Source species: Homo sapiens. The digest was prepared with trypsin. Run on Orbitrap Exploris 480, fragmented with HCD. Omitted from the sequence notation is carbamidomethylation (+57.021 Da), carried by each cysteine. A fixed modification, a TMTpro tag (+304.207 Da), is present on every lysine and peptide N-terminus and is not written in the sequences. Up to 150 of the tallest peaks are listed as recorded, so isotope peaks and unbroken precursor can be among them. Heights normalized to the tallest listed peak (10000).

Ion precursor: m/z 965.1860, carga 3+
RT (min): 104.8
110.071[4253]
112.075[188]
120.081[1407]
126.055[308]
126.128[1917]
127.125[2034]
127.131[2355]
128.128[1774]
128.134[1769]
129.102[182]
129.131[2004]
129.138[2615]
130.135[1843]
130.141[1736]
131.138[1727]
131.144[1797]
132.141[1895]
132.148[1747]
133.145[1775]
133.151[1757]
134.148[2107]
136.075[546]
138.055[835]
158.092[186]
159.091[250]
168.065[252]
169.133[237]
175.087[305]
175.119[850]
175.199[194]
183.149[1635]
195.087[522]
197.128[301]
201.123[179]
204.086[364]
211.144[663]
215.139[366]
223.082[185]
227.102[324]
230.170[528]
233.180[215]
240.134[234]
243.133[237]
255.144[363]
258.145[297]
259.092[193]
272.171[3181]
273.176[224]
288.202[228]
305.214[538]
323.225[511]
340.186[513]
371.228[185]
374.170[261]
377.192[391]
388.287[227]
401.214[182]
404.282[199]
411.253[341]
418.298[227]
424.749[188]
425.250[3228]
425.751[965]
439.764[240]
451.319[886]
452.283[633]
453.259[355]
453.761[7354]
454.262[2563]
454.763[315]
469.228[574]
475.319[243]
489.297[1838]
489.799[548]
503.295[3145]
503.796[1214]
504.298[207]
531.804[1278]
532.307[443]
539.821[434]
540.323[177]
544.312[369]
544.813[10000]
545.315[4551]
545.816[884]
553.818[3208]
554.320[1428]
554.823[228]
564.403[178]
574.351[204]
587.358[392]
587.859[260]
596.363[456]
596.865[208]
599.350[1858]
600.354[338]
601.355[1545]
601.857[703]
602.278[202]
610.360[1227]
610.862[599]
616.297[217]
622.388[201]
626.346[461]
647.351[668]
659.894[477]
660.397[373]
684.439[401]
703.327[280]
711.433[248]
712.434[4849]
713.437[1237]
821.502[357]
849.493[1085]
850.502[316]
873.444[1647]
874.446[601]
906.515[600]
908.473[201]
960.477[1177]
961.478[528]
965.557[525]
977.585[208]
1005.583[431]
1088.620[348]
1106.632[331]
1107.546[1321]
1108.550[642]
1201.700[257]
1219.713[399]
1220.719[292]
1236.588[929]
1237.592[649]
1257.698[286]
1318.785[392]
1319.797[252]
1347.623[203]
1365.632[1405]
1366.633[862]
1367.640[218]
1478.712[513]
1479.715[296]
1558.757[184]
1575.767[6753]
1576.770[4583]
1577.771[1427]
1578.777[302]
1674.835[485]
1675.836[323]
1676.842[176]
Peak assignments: y(1) = 175.119; y(2) = 272.171; y(3) = 401.214; y(5) = 647.351; y(7) = 873.444; y(8) = 960.477; y(9) = 1107.546; y(10) = 1236.588; y(11) = 1365.632; y(12) = 1478.712; y(13) = 1575.767; y(14) = 1674.835; b(1) = 452.283; b(2) = 599.350; b(3) = 712.434; b(4) = 849.493; b(4) 2+ = 425.250; b(5) = 906.515; b(5) 2+ = 453.761; b(6) = 1005.583; b(6) 2+ = 503.295; b(7) = 1106.632; b(7) 2+ = 553.818; b(8) = 1219.713; b(8) 2+ = 610.360; b(9) = 1318.785; b(9) 2+ = 659.894; y(1)-NH3 = 158.092; y(2)-NH3 = 255.144; y(11)-H2O = 1347.623; b(7)-H2O = 1088.620; b(7)-H2O 2+ = 544.813; b(8)-H2O = 1201.700; b(8)-H2O 2+ = 601.355; a(3) = 684.439; a(4) = 821.502; a(6) = 977.585; internal-VP-CO = 169.133; internal-PI-CO = 183.149; internal-HG = 195.087; internal-VP = 197.128; internal-VT = 201.123; internal-PI = 211.144; internal-TL = 215.139; internal-PE = 227.102; internal-GVT-H2O = 240.134; internal-IE = 243.133; internal-GVT = 258.145; internal-EE = 259.092; internal-PIE = 340.186; internal-GVTL = 371.228; internal-PEF = 374.170; internal-PIEE = 469.228; internal-PEFVE = 602.278; internal-PIEEF = 616.297; internal-PIEEFS = 703.327; imm(H) = 110.071; imm(F) = 120.081; intact tag = 305.214; reporter = 126.128; reporter = 127.125; reporter = 127.131; reporter = 128.128; reporter = 128.134; reporter = 129.131; reporter = 129.138; reporter = 130.135; reporter = 130.141; reporter = 131.138; reporter = 131.144; reporter = 132.141; reporter = 132.148; reporter = 133.145; reporter = 133.151; reporter = 134.148; y(2) isotope = 273.176; b(4) 2+ isotope = 425.751; b(5) 2+ isotope = 454.262; b(5) 2+ 2nd isotope = 454.763; b(6) 2+ isotope = 503.796; b(6) 2+ 2nd isotope = 504.298; b(7)-H2O 2+ isotope = 545.315; b(7)-H2O 2+ 2nd isotope = 545.816; b(7) 2+ isotope = 554.320; b(7) 2+ 2nd isotope = 554.823; b(2) isotope = 600.354; b(8)-H2O 2+ isotope = 601.857; b(8) 2+ isotope = 610.862; b(9) 2+ isotope = 660.397; b(3) isotope = 713.437; b(4) isotope = 850.502; y(7) isotope = 874.446; y(8) isotope = 961.478; y(9) isotope = 1108.550; b(8) isotope = 1220.719; y(10) isotope = 1237.592; b(9) isotope = 1319.797; y(11) isotope = 1366.633; y(11) 2nd isotope = 1367.640; y(12) isotope = 1479.715; y(13) isotope = 1576.770; y(13) 2nd isotope = 1577.771; y(13) 3rd isotope = 1578.777; y(14) isotope = 1675.836; y(14) 2nd isotope = 1676.842
Best hit: FFLHGVTLVPIEEFSPEFVEPR
Assignment confidence: 0.99
PTMs: only the fixed ones | Formula: C133[13C]7H206N28[15N]2O36 | Monoisotopic mass: 2892.5387 Da | Explained intensity: 89% | Bonds covered: 19 of 21 | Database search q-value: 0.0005 | From protein: Laminin subunit alpha-5 (LAMA5, O15230) | Position in protein: 1182-1203 | Protein's organism: Homo sapiens | Measured neutral mass: 2892.536 Da